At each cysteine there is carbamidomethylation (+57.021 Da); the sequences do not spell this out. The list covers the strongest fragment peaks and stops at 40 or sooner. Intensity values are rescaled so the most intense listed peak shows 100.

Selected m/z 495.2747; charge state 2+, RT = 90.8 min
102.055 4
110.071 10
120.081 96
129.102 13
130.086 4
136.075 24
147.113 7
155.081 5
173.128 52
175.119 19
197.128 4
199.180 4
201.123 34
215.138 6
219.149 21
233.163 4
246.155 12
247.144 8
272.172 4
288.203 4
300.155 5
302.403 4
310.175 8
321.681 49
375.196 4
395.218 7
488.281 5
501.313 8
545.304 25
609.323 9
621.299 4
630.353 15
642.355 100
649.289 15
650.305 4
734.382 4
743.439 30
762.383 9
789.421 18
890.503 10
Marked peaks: 102.055 Imm-E, 120.081 Imm-F, 155.081 internal-PG, 173.128 a2, 175.119 y1, 201.123 b2, 246.155 y2, 300.155 internal-GLE, 321.681 y6²⁺, 375.196 y3, 395.218 y7²⁺, 488.281 y4, 545.304 y5, 642.355 y6, 789.421 y7
First choice: SLFPGLEAR - secure, 99%
Modifications: none
Chemical formula: C45H72N12O13
Bonds covered: 7 of 8
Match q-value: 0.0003
Observed mass: 988.535 Da
Stretches of unproven order: S1-L2
Likely interfering peptide: VFLENVIR/2 at m/z 495.29, with 247.144 b2, 288.203 y2, 501.313 y4, 630.353 y5, 743.439 y6, 890.503 y7

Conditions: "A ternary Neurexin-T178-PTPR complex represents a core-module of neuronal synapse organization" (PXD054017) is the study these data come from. Species in the dataset: Mus musculus and Rattus norvegicus. Sample details: material: brain membrane fraction; treatment: none (input membranes); method: Q Exactive HF-X, HCD top25. Proteins were subjected to digestion with trypsin. Ion dissociation was performed by HCD.